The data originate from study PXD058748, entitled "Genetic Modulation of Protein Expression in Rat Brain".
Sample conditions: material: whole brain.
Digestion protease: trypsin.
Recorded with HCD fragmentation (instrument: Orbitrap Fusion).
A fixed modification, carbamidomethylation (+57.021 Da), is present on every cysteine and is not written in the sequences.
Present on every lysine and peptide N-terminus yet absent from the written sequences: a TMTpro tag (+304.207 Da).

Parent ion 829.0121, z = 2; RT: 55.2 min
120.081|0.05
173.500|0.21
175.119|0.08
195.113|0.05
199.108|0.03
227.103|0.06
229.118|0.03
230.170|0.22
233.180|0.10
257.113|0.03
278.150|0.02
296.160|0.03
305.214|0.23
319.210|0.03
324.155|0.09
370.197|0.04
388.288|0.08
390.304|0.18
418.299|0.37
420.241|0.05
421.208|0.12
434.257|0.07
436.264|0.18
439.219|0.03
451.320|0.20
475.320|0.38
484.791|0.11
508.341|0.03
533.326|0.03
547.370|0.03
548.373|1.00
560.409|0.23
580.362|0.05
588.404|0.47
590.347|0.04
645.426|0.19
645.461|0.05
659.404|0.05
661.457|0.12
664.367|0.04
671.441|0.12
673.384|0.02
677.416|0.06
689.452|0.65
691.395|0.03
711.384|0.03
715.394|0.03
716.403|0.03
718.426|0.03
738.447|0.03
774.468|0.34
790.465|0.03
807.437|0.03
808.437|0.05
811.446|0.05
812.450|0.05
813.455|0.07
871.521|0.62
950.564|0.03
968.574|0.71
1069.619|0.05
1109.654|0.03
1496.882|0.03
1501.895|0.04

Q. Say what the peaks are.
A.
451.320,y1 +K
548.373,y2 +P
677.416,y3 +E
774.468,y4 +P
871.521,y5 +P
436.264,y5++
968.574,y6 +P
484.791,y6++
1069.619,y7 +T
418.299,b1 +L
475.320,b2 +G
588.404,b3 +L
689.452,b4 +T
1109.654,b8
659.404,y3-H2O
950.564,y6-H2O
671.441,b4-H2O
390.304,a1
560.409,a3
661.457,a4
195.113,int PP
199.108,int TP
227.103,int PE
278.150,int TPP-H2O
296.160,int TPP
324.155,int PPE
421.208,int PPPE
305.214,whole tag

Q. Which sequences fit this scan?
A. LGLTPPPEPK
How sure: near certain, 99%

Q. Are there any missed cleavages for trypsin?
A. Missed sites: 0.

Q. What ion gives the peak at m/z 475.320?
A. The ion b2 gives the peak at m/z 475.320; it corresponds to the first 2 residues (LG), charge 1+.